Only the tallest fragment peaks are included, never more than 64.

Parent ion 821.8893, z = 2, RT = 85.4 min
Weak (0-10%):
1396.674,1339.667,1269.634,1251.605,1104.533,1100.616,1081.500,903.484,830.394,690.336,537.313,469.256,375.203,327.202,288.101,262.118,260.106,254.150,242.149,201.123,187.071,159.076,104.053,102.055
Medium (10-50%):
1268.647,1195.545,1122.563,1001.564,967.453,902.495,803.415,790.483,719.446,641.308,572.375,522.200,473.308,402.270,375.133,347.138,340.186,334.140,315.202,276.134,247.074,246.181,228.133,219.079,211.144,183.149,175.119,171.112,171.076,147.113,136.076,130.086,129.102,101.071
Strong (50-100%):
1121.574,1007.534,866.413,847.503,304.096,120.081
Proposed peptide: DMGAFNC(cam)GAFVAGVVK
Posterior probability: 0.99
Competing matches: none found
Mods: carbamidomethylation on C7 | Calculated monoisotopic mass: 1641.7643 Da | Share of listed intensity explained: 67% | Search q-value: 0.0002 | Source protein: Trafficking protein particle complex subunit (AXG93_4225s1190, A0A176WU32) | Organism: Marchantia polymorpha | Observed mass: 1641.764 Da
Matched peaks:
304.10	b3
120.08	imm F
847.50	y9
1121.57	y11
1007.53	y10
375.13	b4
473.31	y5
1268.65	y12
247.07	b2
719.45	y7
402.27	y4
147.11	y1
219.08	a2
572.38	y6
246.18	y2
129.10	y1-H2O
347.14	a4
790.48	y8
228.13	internal VAG
130.09	y1-NH3
522.20	b5
171.11	internal VA
276.13	internal GAF
690.34	y14-NH3²⁺
262.12	internal FN
260.11	internal MGA
104.05	imm M
327.20	internal VAGV
375.20	internal GAFV

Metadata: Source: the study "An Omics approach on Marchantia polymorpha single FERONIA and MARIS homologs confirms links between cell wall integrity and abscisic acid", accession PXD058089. The sample is from Marchantia polymorpha. Experimental condition: run type: fraction series; material: thallus with rhizoids; pooled conditions: Tak-1, Tak-2, Mpfer-1, Mpmri-1; extract: strong cation exchange fractionation; fraction: SCX fraction 5. The protein sample was treated with trypsin for digestion. Spectra were acquired by HCD fragmentation; the instrument was Q Exactive Plus.